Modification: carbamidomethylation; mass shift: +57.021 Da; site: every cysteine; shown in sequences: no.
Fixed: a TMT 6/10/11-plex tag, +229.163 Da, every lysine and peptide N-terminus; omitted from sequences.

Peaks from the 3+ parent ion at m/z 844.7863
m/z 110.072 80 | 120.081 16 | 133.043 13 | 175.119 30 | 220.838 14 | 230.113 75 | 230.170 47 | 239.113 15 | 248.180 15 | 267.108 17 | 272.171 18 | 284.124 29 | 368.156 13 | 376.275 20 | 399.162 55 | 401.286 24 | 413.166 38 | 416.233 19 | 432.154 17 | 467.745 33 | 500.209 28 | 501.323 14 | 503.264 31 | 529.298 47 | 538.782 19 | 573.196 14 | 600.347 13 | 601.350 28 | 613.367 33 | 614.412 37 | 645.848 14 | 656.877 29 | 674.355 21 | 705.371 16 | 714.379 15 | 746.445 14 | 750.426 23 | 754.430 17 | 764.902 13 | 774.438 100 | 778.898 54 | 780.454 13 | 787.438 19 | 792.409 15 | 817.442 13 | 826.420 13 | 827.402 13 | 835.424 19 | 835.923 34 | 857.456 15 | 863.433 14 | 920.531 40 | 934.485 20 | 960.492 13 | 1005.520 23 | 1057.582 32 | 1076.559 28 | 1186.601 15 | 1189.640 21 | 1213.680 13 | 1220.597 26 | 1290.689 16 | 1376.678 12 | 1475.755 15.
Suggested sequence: EIGEQATFDVGVHGIHPDIIR - 0.98
Modifications: only the fixed ones | Monoisotopic mass: 2531.3335 Da | Precursor error: +1.4 ppm | Explained intensity: 36% | Bond coverage: 11 of 20 | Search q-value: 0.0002 | Observed mass: 2531.337 Da | Stretches of unproven order: E1-A6, T7-D9, P17-D18
Ions assigned:
m/z 110.072 80 "immonium H" | 120.081 16 "immonium F" | 133.043 13 "?" | 175.119 30 "y1" | 220.838 14 "?" | 230.113 75 "?" | 230.170 47 "whole tag" | 239.113 15 "?" | 248.180 15 "?" | 267.108 17 "?" | 272.171 18 "?" | 284.124 29 "?" | 368.156 13 "?" | 376.275 20 "?" | 399.162 55 "?" | 401.286 24 "y3" | 413.166 38 "?" | 416.233 19 "?" | 432.154 17 "?" | 467.745 33 "?" | 500.209 28 "?" | 501.323 14 "a3" | 503.264 31 "?" | 529.298 47 "y9²⁺" | 538.782 19 "?" | 573.196 14 "?" | 600.347 13 "?" | 601.350 28 "?" | 613.367 33 "y5" | 614.412 37 "?" | 645.848 14 "?" | 656.877 29 "y12²⁺" | 674.355 21 "?" | 705.371 16 "?" | 714.379 15 "?" | 746.445 14 "?" | 750.426 23 "y6" | 754.430 17 "?" | 764.902 13 "?" | 774.438 100 "?" | 778.898 54 "?" | 780.454 13 "?" | 787.438 19 "?" | 792.409 15 "?" | 817.442 13 "?" | 826.420 13 "b14-H2O²⁺" | 827.402 13 "?" | 835.424 19 "b14²⁺" | 835.923 34 "b14²⁺+i" | 857.456 15 "b6" | 863.433 14 "?" | 920.531 40 "y8" | 934.485 20 "?" | 960.492 13 "b16²⁺" | 1005.520 23 "?" | 1057.582 32 "y9" | 1076.559 28 "?" | 1186.601 15 "?" | 1189.640 21 "?" | 1213.680 13 "y11" | 1220.597 26 "b9" | 1290.689 16 "?" | 1376.678 12 "b11" | 1475.755 15 "b12".

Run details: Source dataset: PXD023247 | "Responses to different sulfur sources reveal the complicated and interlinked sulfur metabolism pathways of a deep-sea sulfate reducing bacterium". Taxonomy: Oceanidesulfovibrio marinus. The peptides come from proteins digested with trypsin. Acquisition: HCD on Q Exactive Plus.